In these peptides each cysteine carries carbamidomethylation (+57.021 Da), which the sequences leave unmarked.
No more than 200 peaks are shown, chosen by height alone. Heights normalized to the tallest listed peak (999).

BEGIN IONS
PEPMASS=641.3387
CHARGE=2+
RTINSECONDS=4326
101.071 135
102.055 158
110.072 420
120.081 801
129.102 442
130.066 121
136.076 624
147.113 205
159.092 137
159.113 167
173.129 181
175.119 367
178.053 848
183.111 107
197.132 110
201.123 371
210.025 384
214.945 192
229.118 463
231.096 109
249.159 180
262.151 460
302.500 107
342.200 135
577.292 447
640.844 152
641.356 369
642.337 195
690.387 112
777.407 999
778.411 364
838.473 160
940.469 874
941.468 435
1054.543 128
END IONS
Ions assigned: 136.08 imm Y; 175.12 y1; 201.12 a2; 229.12 b2; 262.15 y2; 342.20 b3; 577.29 y5; 777.41 y7; 778.41 y7 M+1; 940.47 y8; 941.47 y8 M+1
Peptide: IDIYSLTVDSR
ID confidence: 99%
Theoretical neutral mass: 1280.6612 Da | From protein: Inter-alpha-trypsin inhibitor heavy chain H4 (ITIH4, Q14624) | Position in protein: 33-43

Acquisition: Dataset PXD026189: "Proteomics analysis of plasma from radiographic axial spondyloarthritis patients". The sample analysed here came from Homo sapiens. Conditions of this sample: material: depleted plasma; treatment: adalimumab; clinical group: axial spondyloarthritis, responder. Enzyme: trypsin. Spectra were acquired on Q Exactive HF.